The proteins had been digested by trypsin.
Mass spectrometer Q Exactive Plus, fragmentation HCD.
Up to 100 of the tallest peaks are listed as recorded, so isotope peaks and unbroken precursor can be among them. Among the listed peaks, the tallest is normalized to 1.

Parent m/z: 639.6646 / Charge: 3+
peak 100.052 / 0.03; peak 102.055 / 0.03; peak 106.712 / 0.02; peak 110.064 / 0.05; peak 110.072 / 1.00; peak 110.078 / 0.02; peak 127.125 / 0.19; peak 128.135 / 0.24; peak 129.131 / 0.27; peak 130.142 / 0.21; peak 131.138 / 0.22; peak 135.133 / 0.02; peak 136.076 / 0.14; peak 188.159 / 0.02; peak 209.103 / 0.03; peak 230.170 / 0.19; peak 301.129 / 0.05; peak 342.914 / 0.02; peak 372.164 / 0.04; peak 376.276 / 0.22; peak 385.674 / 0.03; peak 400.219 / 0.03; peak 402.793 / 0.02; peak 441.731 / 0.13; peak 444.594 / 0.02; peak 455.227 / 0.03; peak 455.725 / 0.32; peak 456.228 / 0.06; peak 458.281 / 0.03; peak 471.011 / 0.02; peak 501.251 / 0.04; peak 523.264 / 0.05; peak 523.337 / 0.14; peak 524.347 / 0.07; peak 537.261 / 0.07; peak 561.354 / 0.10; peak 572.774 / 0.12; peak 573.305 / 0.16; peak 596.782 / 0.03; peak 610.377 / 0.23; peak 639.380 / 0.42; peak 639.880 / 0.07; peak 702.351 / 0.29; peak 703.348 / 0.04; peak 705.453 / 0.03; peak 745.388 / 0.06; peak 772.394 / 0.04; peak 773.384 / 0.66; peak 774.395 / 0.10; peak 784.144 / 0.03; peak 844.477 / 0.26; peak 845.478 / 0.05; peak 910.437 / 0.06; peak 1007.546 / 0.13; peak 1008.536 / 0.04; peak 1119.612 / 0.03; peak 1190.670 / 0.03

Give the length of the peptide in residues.
Residue count: 12.

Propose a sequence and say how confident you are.
(tmt)-DIDEAHYAYSFK(tmt) (0.99)

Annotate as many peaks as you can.
102.055 Imm-E, 110.072 Imm-H, 127.125 reporter ion, 128.135 reporter ion, 129.131 reporter ion, 130.142 reporter ion, 131.138 reporter ion, 136.076 Imm-Y, 209.103 internal AH, 230.170 tag ion, 301.129 internal HY, 372.164 internal AHY, 376.276 y1, 455.725 b6(2+), 456.228 b6(2+) 13C, 458.281 b2, 523.337 y2, 537.261 b7(2+), 572.774 b8(2+), 573.305 b3, 610.377 y3, 702.351 b4, 703.348 b4 13C, 745.388 a5, 773.384 b5, 844.477 y5, 845.478 y5 13C, 910.437 b6, 1007.546 y6

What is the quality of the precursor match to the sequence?
The expected m/z is 639.6647, making the error -0.1 ppm.